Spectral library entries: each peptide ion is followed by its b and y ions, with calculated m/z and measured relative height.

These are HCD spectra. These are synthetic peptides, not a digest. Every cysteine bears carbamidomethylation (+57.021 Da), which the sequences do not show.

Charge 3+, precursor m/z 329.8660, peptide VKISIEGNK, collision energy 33
147.113 | 100 [y1+]
228.171 | 34 [b2+]
261.156 | 35 [y2+]
318.177 | 100 [y3+]
341.255 | 14 [b3+]
428.287 | 25 [b4+]
447.220 | 73 [y4+]
560.304 | 8 [y5+]
647.336 | 31 [y6+]
760.420 | 8 [y7+]

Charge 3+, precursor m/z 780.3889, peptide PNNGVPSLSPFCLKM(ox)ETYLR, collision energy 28
175.119 | 5 [y1+]
212.103 | 14 [b2+]
326.146 | 10 [b3+]
383.167 | 15 [b4+]
482.236 | 23 [b5+]
552.314 | 3 [y4+]
615.305 | 2 [y9++]
681.357 | 2 [y5+]
737.365 | 13 [y11++]
828.392 | 4 [y6+]
837.423 | 4 [y13++]
880.939 | 3 [y14++]
929.466 | 100 [y15++]
956.487 | 3 [y7+]
979.000 | 3 [y16++]
1007.510 | 5 [y17++]
1064.532 | 5 [y18++]
1069.571 | 1 [y8+]
1473.723 | 4 [y11+]

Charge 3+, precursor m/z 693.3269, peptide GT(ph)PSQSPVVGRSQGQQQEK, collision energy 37
147.113 | 40 [y1+]
276.155 | 12 [y2+]
573.286 | 19 [y10++]
622.821 | 19 [y11++]
672.355 | 8 [y12++]
717.353 | 17 [y6+]
720.881 | 100 [y13++]
764.397 | 87 [y14++]
828.427 | 23 [y15++]
871.943 | 83 [y16++]
920.469 | 22 [y17++]
1145.566 | 22 [y10+]
1244.634 | 13 [y11+]
1440.755 | 15 [y13+]

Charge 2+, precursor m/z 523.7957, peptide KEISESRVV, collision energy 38
118.086 | 1 [y1+]
217.155 | 2 [y2+]
258.145 | 9 [b2+]
371.229 | 6 [b3+]
373.256 | 2 [y3+]
415.722 | 3 [b7++]
460.288 | 31 [y4+]
589.330 | 11 [y5+]
676.362 | 75 [y6+]
789.446 | 100 [y7+]
918.489 | 79 [y8+]

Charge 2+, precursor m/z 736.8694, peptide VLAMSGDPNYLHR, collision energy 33
175.119 | 14 [y1+]
213.160 | 48 [b2+]
284.197 | 41 [b3+]
312.178 | 10 [y2+]
400.214 | 10 [y6++]
415.237 | 2 [b4+]
425.262 | 7 [y3+]
486.238 | 1 [y8++]
529.754 | 7 [y9++]
588.325 | 3 [y4+]
595.275 | 6 [y10++]
630.793 | 5 [y11++]
687.335 | 2 [y12++]
702.368 | 3 [y5+]
799.421 | 100 [y6+]
914.448 | 5 [y7+]
971.469 | 16 [y8+]
1058.501 | 36 [y9+]
1189.542 | 16 [y10+]
1260.579 | 23 [y11+]

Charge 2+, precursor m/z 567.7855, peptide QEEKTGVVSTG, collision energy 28
177.087 | 100 [y2+]
258.108 | 27 [b2+]
264.119 | 66 [y3+]
363.187 | 18 [y4+]
436.230 | 17 [b8++]
479.746 | 25 [b9++]
530.269 | 18 [b10++]
772.384 | 20 [b7+]
871.452 | 54 [b8+]
877.463 | 28 [y9+]
958.484 | 22 [b9+]

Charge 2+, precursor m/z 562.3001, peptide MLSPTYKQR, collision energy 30
175.119 | 26 [y1+]
245.132 | 43 [b2+]
303.178 | 3 [y2+]
332.164 | 18 [b3+]
348.195 | 8 [y5++]
396.722 | 77 [y6++]
429.217 | 3 [b4+]
440.238 | 97 [y7++]
496.780 | 18 [y8++]
594.336 | 10 [y4+]
695.383 | 15 [y5+]
792.436 | 93 [y6+]
879.468 | 100 [y7+]
992.552 | 16 [y8+]